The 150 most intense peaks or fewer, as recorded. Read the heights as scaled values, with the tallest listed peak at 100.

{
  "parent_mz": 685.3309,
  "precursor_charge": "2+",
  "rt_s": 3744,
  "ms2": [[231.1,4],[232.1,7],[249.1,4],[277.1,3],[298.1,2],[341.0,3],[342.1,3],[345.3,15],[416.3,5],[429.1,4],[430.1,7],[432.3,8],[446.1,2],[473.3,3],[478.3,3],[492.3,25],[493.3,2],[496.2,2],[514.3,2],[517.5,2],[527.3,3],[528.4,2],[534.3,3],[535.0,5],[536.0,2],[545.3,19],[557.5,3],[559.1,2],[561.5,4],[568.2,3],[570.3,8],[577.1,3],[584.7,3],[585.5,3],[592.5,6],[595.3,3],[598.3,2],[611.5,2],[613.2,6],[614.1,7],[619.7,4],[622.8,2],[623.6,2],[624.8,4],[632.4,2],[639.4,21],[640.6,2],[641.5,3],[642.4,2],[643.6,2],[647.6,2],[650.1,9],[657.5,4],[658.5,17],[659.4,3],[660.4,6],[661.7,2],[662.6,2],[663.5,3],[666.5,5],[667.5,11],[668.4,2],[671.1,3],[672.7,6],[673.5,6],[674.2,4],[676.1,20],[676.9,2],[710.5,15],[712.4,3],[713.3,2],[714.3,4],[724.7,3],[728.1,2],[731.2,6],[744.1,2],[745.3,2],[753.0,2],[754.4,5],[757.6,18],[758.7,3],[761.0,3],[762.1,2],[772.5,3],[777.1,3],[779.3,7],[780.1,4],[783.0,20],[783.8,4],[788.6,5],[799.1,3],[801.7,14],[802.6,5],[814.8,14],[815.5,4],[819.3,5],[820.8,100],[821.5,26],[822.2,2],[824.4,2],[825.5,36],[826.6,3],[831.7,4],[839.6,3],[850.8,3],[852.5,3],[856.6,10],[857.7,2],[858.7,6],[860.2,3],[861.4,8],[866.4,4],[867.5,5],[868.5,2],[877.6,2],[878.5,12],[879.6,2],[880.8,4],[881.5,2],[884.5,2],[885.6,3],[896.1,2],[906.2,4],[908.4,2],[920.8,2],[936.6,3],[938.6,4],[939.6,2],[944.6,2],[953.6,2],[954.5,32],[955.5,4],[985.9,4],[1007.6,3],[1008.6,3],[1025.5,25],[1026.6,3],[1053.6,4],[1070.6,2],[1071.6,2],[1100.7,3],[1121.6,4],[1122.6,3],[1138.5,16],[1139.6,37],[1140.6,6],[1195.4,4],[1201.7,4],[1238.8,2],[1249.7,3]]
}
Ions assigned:
mz,ion
232.1,y2
345.3,b3 or y3
416.3,b4
492.3,y4
493.3,y4 isotope
527.3,b5-H2O
545.3,b5
570.3,y10++
639.4,y5
640.6,y5 isotope
660.4,b6
710.5,y6
714.3,b7-NH3
825.5,y7
826.6,y7 isotope
861.4,b8-NH3
878.5,b8
879.6,b8 isotope
936.6,y8-H2O
954.5,y8
955.5,y8 isotope
1025.5,b9 or y9
1138.5,b10
1139.6,y10
1140.6,y10 isotope
ID: MVNAEDAFFIGR, confident, 99%
Monoisotopic mass: 1368.6496 Da; Mass error: -1.7 ppm; Matched intensity: 33%; Protein's organism: Butyrivibrio fibrisolvens; Observed mass: 1368.647 Da

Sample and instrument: Sample conditions: medium: YCFA medium. Enzymatic digestion was performed using trypsin. Precursors were fragmented using CID. Fragment tolerance: 0.5 m/z.